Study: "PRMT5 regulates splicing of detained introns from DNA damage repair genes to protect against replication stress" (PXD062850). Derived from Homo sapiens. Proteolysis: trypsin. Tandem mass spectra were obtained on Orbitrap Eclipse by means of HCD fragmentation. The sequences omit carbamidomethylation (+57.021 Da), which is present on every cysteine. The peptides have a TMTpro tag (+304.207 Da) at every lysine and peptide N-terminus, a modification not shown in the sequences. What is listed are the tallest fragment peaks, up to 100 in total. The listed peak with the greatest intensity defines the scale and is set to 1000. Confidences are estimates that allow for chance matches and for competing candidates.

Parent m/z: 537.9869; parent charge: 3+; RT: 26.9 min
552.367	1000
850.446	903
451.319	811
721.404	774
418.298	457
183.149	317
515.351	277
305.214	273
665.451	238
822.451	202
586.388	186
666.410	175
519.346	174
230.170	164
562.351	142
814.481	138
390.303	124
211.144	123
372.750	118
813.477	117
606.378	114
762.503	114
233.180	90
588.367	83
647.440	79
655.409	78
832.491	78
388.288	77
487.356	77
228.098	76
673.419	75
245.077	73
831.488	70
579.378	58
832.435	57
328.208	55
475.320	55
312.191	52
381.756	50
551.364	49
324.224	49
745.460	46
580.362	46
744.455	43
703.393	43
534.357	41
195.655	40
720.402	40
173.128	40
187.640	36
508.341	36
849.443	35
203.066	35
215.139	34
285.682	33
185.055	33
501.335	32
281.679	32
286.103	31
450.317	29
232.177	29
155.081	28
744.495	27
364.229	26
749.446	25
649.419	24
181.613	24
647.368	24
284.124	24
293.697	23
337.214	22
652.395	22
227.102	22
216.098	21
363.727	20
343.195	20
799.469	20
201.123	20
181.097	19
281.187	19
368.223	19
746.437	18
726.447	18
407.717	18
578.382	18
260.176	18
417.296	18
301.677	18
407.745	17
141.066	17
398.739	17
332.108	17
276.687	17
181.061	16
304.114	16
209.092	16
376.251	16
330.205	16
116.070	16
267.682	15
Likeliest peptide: ITSDEPLTK (99%)
Monoisotopic mass: 1610.9376 Da
Precursor mass error: +0.8 ppm
From protein: Ataxin-10 (ATXN10, Q9UBB4)
Position in protein: 254-262
Organism: Homo sapiens
Order not fixed by the main ion series: none
Peak assignments:
  552.367 y2
  850.446 b5
  451.319 y1
  721.404 b4
  418.298 b1
  183.149 int. PL-CO
  305.214 whole tag
  665.451 y3
  822.451 a5
  519.346 b2
  390.303 a1
  211.144 int. PL
  372.750 y4-H2O^2
  606.378 b3
  762.503 y4
  588.367 b3-H2O
  647.440 y3-H2O
  245.077 int. DE
  832.435 b5-H2O
  312.191 int. PLT
  381.756 y4^2
  324.224 y3-H2O^2
  703.393 b4-H2O
  534.357 y2-H2O
  203.066 int. SD
  215.139 int. LT
  185.055 int. SD-H2O
  501.335 b2-H2O
  286.103 int. TSD-H2O
  744.495 y4-H2O
  227.102 int. EP
  578.382 a3
  332.108 int. SDE
  276.687 y2^2
  304.114 int. TSD
  209.092 int. EP-H2O
  267.682 y2-H2O^2